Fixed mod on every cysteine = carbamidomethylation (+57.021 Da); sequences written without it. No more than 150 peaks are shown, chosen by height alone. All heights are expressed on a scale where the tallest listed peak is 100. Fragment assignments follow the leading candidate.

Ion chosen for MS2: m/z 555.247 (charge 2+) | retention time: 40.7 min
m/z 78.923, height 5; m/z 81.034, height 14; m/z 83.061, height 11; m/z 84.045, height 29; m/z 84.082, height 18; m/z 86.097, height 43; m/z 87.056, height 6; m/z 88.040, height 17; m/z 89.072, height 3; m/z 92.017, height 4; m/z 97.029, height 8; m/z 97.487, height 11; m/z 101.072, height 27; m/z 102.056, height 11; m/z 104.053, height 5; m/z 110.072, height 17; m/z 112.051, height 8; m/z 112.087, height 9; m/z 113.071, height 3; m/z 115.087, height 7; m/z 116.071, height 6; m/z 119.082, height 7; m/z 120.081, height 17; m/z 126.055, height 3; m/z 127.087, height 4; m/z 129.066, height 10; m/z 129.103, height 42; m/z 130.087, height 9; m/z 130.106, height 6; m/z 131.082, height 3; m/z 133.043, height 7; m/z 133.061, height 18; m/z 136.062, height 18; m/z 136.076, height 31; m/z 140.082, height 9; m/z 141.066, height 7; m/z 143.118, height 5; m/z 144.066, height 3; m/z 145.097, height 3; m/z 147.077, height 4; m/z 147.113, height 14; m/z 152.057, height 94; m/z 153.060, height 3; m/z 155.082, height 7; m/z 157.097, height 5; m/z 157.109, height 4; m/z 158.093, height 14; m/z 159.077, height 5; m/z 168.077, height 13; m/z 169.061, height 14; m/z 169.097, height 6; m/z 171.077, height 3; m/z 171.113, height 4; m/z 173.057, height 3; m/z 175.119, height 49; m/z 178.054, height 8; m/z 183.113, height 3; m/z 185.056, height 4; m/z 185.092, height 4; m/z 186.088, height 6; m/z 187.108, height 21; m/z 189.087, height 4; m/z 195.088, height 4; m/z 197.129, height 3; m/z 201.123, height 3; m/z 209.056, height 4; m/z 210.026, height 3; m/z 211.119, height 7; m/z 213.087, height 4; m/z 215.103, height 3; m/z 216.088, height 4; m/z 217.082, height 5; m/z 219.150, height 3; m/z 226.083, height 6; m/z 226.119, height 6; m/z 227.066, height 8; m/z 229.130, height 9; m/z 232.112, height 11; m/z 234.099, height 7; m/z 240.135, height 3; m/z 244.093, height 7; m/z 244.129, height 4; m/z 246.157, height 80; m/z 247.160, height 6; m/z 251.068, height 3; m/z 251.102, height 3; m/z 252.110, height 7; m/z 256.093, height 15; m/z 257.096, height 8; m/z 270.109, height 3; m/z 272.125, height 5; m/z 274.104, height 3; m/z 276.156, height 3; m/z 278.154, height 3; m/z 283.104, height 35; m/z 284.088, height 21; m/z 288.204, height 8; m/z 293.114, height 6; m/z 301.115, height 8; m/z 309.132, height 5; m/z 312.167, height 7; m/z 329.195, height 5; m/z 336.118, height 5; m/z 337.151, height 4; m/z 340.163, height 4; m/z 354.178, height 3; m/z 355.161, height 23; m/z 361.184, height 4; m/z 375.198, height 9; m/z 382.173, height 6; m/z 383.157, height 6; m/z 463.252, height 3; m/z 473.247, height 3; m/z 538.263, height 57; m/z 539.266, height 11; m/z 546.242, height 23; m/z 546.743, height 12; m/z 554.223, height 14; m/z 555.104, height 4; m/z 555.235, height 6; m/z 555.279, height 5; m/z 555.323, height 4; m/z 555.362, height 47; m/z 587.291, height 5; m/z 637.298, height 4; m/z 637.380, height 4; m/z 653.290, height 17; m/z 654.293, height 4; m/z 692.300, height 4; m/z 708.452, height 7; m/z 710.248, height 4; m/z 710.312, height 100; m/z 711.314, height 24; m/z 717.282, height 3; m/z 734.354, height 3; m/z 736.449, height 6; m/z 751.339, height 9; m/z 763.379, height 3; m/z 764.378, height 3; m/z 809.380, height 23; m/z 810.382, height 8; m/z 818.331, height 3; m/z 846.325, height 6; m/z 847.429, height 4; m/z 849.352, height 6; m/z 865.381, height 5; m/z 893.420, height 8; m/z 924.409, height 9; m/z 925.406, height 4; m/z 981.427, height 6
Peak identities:
175.12,y1 +R
246.16,y2 +A
375.20,y3 +E
538.26,y4 +Y
653.29,y5 +D
710.31,y6 +G
809.38,y7 +V
924.41,y8 +D
981.43,y9 +G
186.09,b2 +QG
301.12,b3 +D
157.11,y1-H2O
229.13,y2-NH3
692.30,y6-H2O
168.08,b2-H2O
169.06,b2-NH3
283.10,b3-H2O
284.09,b3-NH3
382.17,b4-H2O
383.16,b4-NH3
717.28,b7-H2O
846.33,b8-H2O
101.07,a1
158.09,a2
546.24,precursor-H2O(2+)
129.10,int(VG-CO)
157.10,int(VG)
173.06,int(GD)
187.11,int(DV-CO)
215.10,int(DV)
272.13,int(GDV)
293.11,int(YE)
336.12,int(GDY)
84.05,Imm-E-H2O
88.04,Imm-D
102.06,Imm-E
112.09,Imm-R-NH3
136.08,Imm-Y
130.11,int(VG-CO) iso1
247.16,y2 iso1
539.27,y4 iso1
546.74,precursor-H2O(2+) iso1
654.29,y5 iso1
711.31,y6 iso1
810.38,y7 iso1
925.41,y8 iso1
Candidate: QGDVGDYEAR - very high, 99%
Modified residues: none; Theoretical neutral mass: 1108.4785 Da; Matched intensity: 50%; Cleavages seen: 9 of 9; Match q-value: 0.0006; Peptide ends: one end was not made by the enzyme; Residues the ladder does not order: none

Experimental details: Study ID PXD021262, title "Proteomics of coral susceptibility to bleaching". The sample: organism: Montipora capitata; material: coral tissue and skeletal matrix. The protease used was trypsin. Instrument = Q Exactive; fragmentation = HCD.